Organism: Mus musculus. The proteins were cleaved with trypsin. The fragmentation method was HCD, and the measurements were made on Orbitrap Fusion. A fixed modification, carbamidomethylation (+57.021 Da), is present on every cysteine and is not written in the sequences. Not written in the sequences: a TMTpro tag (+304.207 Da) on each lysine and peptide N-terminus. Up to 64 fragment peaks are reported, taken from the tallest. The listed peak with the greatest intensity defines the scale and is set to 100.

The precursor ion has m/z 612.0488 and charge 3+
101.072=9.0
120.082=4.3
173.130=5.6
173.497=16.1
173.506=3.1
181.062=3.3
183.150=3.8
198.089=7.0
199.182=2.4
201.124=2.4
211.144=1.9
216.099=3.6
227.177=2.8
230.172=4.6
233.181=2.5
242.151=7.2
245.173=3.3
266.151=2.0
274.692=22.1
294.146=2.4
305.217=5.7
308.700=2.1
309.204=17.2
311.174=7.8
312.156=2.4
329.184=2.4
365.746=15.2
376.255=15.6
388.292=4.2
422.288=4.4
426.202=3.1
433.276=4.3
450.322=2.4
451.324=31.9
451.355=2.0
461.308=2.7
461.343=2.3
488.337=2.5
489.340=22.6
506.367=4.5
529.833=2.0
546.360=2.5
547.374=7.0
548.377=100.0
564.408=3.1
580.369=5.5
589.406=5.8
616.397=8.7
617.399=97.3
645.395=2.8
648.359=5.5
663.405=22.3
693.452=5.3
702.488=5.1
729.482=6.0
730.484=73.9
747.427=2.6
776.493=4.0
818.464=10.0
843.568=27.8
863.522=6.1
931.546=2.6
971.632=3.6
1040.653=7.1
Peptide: ALQILQSIDPK, very high
Modifications: only the fixed ones | Formula: C71[13C]14H146N16[15N]4O23 | Theoretical neutral mass: 1833.1221 Da | Precursor mass error: +1.4 ppm | Bonds covered: 10 of 10 | Source protein: Signal transducing adapter molecule 2 (Stam2, O88811) | Protein positions: 300-310 | Neutral mass: 1833.125 Da | Order not shown by the fragments: none
Matched peaks:
| m/z | ion |
|---|---|
| 101.072 | imm(Q) |
| 173.130 | internal SI-CO |
| 198.089 | internal QS-H2O |
| 199.182 | internal IL-CO |
| 201.124 | internal SI |
| 216.099 | internal QS |
| 227.177 | internal IL |
| 242.151 | internal LQ |
| 274.692 | y2^2 |
| 305.217 | whole tag |
| 311.174 | internal LQS-H2O |
| 329.184 | internal LQS |
| 376.255 | b1 |
| 451.324 | y1 |
| 461.343 | a2 |
| 489.340 | b2 |
| 548.377 | y2 |
| 589.406 | a3 |
| 617.399 | b3 |
| 645.395 | y3-H2O |
| 663.405 | y3 |
| 702.488 | a4 |
| 730.484 | b4 |
| 776.493 | y4 |
| 843.568 | b5 |
| 863.522 | y5 |
| 971.632 | b6 |
| 1040.653 | b7-H2O |